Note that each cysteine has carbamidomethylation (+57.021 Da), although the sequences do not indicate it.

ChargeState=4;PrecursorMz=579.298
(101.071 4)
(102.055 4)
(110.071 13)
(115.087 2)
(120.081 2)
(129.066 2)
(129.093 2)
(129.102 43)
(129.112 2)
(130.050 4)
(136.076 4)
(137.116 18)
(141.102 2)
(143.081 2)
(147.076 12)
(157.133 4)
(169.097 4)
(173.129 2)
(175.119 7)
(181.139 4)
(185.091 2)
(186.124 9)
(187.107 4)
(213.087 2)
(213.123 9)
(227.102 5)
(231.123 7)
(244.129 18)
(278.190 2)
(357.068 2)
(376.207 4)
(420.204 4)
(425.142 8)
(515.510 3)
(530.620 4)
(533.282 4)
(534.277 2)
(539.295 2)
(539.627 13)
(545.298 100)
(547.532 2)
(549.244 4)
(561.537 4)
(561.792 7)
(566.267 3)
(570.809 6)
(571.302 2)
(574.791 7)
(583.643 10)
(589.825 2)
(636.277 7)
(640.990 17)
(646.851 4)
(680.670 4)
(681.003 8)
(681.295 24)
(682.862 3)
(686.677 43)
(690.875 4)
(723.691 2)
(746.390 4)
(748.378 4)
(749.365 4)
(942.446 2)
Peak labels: y1 +R (175.119); y3 +MN (420.204); y4 +E (549.244); y5 +S (636.277); y6 +I (749.365); y13+++ (545.298); y14+++ +D (583.643); y16+++ +GD (640.990); y17+++ +H (686.677); y19+++ +GK (748.378); y19++++ (561.537); b2 +AG (129.066); b6 (566.267); b7 +D (681.295); b3-H2O++ (120.081); b4-H2O (376.207); a2 (101.071); precursor-H2O++++ (574.791); int(GK) (186.124); int(HGDD) (425.142); imm. E (102.055); imm. H (110.071); imm. R (129.112); y19++++ 13C (561.792)
Assignment: AGKHGDDLRRTKTEISEMNR (confidence 0.99)
Modified residues: none; Chemical formula: C93H160N34O33S; Theoretical neutral mass: 2313.1608 Da; Intensity explained: 57%; Bonds covered: 11 of 19; Protein match: Keratin, type II cytoskeletal 8 (KRT8, P05787); Species: Homo sapiens; Neutral mass: 2313.163 Da

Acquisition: The sample was taken from Homo sapiens. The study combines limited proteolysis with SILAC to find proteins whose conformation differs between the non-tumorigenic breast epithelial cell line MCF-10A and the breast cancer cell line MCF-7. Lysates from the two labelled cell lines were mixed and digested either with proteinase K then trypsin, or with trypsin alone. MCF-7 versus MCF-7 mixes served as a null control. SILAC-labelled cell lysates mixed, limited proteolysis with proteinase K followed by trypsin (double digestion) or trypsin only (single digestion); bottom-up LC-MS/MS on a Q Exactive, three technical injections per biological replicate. Recorded for this sample: strain: MCF-7; material: cell lysate; method: SILAC, Q Exactive; silac pair: MCF-7 vs MCF-7 control. Tandem mass spectra were obtained by HCD.